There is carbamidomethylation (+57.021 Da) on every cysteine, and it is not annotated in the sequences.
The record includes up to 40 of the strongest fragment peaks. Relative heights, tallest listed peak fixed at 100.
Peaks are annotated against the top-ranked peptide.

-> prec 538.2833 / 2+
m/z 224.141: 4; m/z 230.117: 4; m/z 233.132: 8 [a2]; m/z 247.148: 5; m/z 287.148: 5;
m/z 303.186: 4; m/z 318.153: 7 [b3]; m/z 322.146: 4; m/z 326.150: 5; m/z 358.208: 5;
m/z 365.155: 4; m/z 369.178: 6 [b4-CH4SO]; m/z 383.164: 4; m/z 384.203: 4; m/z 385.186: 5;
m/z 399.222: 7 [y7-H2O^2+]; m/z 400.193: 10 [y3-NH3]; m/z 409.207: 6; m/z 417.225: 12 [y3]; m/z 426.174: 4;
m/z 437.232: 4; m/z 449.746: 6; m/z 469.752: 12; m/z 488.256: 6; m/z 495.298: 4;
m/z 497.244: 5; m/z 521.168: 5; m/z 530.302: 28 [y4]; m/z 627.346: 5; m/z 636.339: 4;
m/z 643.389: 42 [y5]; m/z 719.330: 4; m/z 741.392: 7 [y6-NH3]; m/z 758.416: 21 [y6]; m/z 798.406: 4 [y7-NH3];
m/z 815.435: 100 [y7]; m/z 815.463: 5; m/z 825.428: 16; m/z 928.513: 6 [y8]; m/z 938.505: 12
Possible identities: {"M(ox)IGDLLNQR": 0.99}
PTMs: oxidation on M1
Formula: C44H78N14O15S
Precursor mass error: +2.7 ppm
Intensity explained: 63%
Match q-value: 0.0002
Order taken from the database: N7-R9

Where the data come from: enzyme=trypsin. Mass spectrometer: timsTOF Pro.